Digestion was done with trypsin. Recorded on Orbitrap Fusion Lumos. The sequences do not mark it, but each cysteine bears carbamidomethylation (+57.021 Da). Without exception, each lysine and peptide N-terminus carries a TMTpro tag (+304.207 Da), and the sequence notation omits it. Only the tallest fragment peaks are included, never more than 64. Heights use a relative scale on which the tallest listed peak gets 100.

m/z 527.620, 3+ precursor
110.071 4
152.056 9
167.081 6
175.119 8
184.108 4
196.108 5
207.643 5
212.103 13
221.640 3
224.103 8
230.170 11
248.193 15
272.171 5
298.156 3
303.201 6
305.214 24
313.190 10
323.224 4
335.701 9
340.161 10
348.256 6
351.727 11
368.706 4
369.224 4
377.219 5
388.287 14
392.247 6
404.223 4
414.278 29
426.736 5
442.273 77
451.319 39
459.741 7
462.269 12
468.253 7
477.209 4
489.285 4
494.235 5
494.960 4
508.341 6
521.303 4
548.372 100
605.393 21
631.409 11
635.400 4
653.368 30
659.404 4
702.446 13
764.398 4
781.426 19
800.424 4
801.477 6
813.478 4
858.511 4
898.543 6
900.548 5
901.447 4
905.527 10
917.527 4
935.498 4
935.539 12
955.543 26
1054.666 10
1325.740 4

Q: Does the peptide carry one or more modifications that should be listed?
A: Yes. Modification list: phosphorylation on T6.

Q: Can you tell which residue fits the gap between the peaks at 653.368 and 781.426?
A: Observed 128.058, residue mass 128.059, matched to glutamine (Q).

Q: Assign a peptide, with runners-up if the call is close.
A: {"HPNQAT(ph)PK": "99%"}

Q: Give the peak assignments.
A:
110.071 immonium H
184.108 int(PN-CO)
212.103 int(PN)
221.640 b(1)^2
305.214 cleaved tag
340.161 int(PNQ)
351.727 y(4)-H3PO4^2
414.278 a(1)
426.736 b(5)^2
442.273 b(1)
451.319 y(1)
468.253 b(6)-H3PO4^2
494.960 precursor-H3PO4^3
521.303 y(7)-H3PO4^2
548.372 y(2)
631.409 y(3)-H3PO4
653.368 b(3)
702.446 y(4)-H3PO4
764.398 b(4)-NH3
781.426 b(4)
800.424 y(4)
935.498 b(6)-H3PO4

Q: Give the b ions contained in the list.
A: b1, b3, b4 and b5.

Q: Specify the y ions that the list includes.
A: y1, y2 and y4.